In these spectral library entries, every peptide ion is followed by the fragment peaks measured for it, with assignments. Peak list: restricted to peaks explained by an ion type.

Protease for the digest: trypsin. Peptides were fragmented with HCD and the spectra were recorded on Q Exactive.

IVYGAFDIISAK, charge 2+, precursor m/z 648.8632
(120.081, 75%) immonium F, (129.102, 24%) y1-18, (130.086, 7%) y1-17, (136.076, 84%) immonium Y, (147.113, 10%) y1, (159.076, 3%) internal SA,
(185.165, 100%) a2, (193.097, 5%) internal YG-28, (201.123, 6%) y2-17, (213.159, 32%) b2, (218.150, 6%) y2, (221.092, 19%) internal YG,
(229.117, 3%) internal DI, (263.101, 4%) internal FD, (292.129, 9%) internal YGA, (305.182, 21%) y3, (334.139, 4%) internal AFD, (376.186, 3%) internal FDI,
(391.159, 8%) internal GAFD, (418.265, 18%) y4, (531.350, 11%) y5, (646.378, 7%) y6, (793.444, 10%) y7, (864.484, 6%) y8,
(921.502, 22%) y9, (1084.567, 22%) y10
Match confidence: very high

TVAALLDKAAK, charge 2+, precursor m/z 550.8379
(129.102, 100%) y1-18, (130.086, 18%) y1-17, (147.113, 17%) y1, (173.128, 74%) a2, (183.113, 11%) b2-18, (200.139, 38%) y2-18,
(201.123, 23%) b2, (254.150, 5%) b3-18, (256.166, 7%) internal AAL, (272.162, 6%) b3, (532.312, 6%) y5, (645.399, 5%) y6,
(758.479, 5%) y7, (829.521, 4%) y8, (900.548, 12%) y9
Match confidence: very high

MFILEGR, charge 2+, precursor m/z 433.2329
(120.081, 100%) immonium F, (158.092, 25%) y1-17, (175.119, 48%) y1, (199.180, 5%) internal IL-28, (215.113, 14%) y2-17, (227.175, 9%) internal IL,
(232.140, 50%) y2, (251.121, 92%) a2, (279.117, 22%) b2, (361.181, 10%) y3, (474.266, 58%) y4, (587.351, 41%) y5,
(734.417, 22%) y6
Match confidence: very high

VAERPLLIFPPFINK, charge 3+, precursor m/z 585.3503
(120.081, 100%) immonium F, (129.102, 29%) y1-18, (130.086, 8%) y1-17, (143.118, 8%) a2, (147.113, 12%) y1, (171.113, 5%) b2,
(183.149, 7%) internal PL-28, (199.180, 5%) internal LL-28, (211.144, 4%) internal PL, (217.133, 10%) internal FP-28, (227.175, 4%) internal LL, (228.134, 2%) internal IN,
(244.129, 4%) y2-17, (245.128, 14%) internal FP, (261.156, 11%) y2, (342.180, 5%) internal FPP, (358.212, 6%) y6(2+), (374.242, 4%) y3,
(455.267, 4%) internal IFPP, (456.258, 5%) b4, (618.361, 15%) y5, (666.392, 6%) b6, (698.392, 3%) y6-17, (715.413, 25%) y6,
(751.482, 9%) a7, (779.477, 24%) b7, (862.482, 5%) y7, (864.564, 12%) a8, (892.565, 17%) b8, (1011.638, 7%) a9,
(1039.629, 3%) b9
Match confidence: very high

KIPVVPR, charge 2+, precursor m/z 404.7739
(157.109, 5%) y1-18, (158.093, 18%) y1-17, (175.119, 64%) y1, (224.177, 9%) b2-18, (242.185, 5%) b2, (255.145, 28%) y2-17,
(272.172, 18%) y2, (296.199, 4%) internal PVV, (354.214, 8%) y3-17, (371.241, 18%) y3, (470.312, 16%) y4, (567.362, 100%) y5
Match confidence: very high